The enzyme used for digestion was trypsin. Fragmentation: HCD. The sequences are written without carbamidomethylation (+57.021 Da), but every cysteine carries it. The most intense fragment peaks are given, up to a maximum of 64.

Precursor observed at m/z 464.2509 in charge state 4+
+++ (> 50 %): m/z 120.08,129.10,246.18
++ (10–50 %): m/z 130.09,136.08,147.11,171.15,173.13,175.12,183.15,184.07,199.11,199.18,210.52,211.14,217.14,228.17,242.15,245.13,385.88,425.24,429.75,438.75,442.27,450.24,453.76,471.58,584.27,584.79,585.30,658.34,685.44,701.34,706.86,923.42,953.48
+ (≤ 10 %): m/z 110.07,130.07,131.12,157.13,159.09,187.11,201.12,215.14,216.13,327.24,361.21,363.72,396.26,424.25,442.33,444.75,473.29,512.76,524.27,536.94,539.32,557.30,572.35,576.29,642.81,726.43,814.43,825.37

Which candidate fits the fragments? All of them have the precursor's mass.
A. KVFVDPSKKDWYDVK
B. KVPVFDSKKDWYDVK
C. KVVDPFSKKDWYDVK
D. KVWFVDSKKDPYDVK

C; KVVDPFSKKDWYDVK. Count of matched b and y ions: 9 for A, 9 for B, 14 for C and 6 for D.

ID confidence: 99%
Explained peaks: [(120.08, "imm. F"), (129.10, "y1-H2O"), (130.09, "y1-NH3"), (136.08, "imm. Y"), (147.11, "y1"), (159.09, "imm. W"), (211.14, "b2-NH3"), (216.13, "internal-SK"), (217.14, "internal-PF-CO"), (228.17, "b2"), (245.13, "internal-PF"), (246.18, "y2"), (327.24, "b3"), (361.21, "y3"), (424.25, "b4-H2O"), (425.24, "b4-NH3"), (442.27, "b4"), (471.58, "y11(3+)"), (524.27, "y4"), (536.94, "b13(3+)"), (539.32, "b5"), (576.29, "y9-NH3(2+)"), (658.34, "y10(2+)"), (706.86, "y11(2+)"), (825.37, "y6"), (953.48, "y7")]